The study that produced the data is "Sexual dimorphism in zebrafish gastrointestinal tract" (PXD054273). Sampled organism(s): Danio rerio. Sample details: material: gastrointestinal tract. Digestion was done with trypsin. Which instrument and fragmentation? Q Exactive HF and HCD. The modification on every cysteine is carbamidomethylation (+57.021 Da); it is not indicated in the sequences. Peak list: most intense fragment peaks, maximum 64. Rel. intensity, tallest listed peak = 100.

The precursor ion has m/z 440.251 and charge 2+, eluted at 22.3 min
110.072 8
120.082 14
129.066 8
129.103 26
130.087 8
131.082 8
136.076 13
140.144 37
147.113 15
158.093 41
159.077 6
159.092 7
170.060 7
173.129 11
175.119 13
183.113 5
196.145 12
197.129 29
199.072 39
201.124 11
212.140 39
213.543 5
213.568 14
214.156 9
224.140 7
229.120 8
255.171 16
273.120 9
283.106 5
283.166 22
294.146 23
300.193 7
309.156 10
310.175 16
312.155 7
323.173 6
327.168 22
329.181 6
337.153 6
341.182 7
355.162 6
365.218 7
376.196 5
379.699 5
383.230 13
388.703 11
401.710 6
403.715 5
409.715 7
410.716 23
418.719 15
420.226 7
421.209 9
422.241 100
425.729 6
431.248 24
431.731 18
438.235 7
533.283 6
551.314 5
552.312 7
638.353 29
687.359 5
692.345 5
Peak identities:
y1	147.113
y2	310.175
y3	438.235
y4	551.314
y5	638.353
b3	329.181
y1-H2O	129.103
y1-NH3	130.087
y3-H2O	420.226
y3-NH3	421.209
b2-H2O	224.140
b3-NH3	312.155
b5-H2O	552.312
a2	214.156
precursor-H2O^2	431.248
precursor-NH3^2	431.731
imm Y	136.076
Assignment: QISLQYK
Assignment confidence: secure
Alternative assignments: none close
Modifications: none
Molecular formula: C40H66N10O12
Share of listed intensity explained: 24%
Bonds covered: 5 of 6
Protein: pancreatic elastase II (ela2l, Q7SZ51)
Protein positions: 43-49
Precursor neutral mass: 878.487 Da